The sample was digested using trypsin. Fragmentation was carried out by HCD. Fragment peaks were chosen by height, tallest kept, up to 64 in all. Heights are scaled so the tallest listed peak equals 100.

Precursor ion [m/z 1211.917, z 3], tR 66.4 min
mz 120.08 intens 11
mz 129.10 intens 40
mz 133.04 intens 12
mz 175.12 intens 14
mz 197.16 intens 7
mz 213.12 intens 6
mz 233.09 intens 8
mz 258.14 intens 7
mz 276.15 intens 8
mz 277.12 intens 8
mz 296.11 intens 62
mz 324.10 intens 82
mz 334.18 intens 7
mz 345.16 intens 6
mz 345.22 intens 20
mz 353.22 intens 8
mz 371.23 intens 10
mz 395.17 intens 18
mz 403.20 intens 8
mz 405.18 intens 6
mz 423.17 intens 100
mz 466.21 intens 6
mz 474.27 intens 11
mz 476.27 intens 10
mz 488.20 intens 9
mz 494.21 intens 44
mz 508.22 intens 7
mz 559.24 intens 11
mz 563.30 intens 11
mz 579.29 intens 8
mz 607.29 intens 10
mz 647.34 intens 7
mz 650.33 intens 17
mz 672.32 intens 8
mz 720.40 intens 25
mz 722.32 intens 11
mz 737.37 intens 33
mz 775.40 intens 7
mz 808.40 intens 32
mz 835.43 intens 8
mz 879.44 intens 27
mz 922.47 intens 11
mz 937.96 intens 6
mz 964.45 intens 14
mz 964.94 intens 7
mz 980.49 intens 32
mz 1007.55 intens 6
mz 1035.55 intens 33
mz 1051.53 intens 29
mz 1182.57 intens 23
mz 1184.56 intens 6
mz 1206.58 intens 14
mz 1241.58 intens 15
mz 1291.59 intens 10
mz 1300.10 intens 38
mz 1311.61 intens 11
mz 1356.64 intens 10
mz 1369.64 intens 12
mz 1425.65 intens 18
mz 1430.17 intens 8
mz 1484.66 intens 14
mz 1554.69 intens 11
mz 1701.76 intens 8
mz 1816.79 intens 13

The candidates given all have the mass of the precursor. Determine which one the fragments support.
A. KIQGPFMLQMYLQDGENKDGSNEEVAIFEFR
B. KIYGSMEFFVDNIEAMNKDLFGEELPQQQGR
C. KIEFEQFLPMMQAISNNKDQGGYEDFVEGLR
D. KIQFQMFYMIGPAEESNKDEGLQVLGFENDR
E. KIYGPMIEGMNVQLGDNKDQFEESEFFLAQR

The peptide is KIEFEQFLPMMQAISNNKDQGGYEDFVEGLR (C). A count of matched b and y ions gives 1 for A, 1 for B, 18 for C, 1 for D and 1 for E.

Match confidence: 99%
Peak annotations: y1 = 175.12; y3 = 345.22; y4 = 474.27; y6 = 720.40; y7 = 835.43; y10 = 1184.56; y11 = 1241.58; y12 = 1369.64; y13 = 1484.66; y17(2+) = 964.45; y23(2+) = 1300.10; y24(2+) = 1356.64; y25(2+) = 1430.17; b3 = 371.23; b5 = 647.34; b6 = 775.40; b7 = 922.47; b8 = 1035.55; y23-17(2+) = 1291.59; b3-18 = 353.22; a8 = 1007.55; int. FEQ = 405.18; int. PMMQ = 488.20; int. PMMQA = 559.24; int. PMMQAI = 672.32; immonium F = 120.08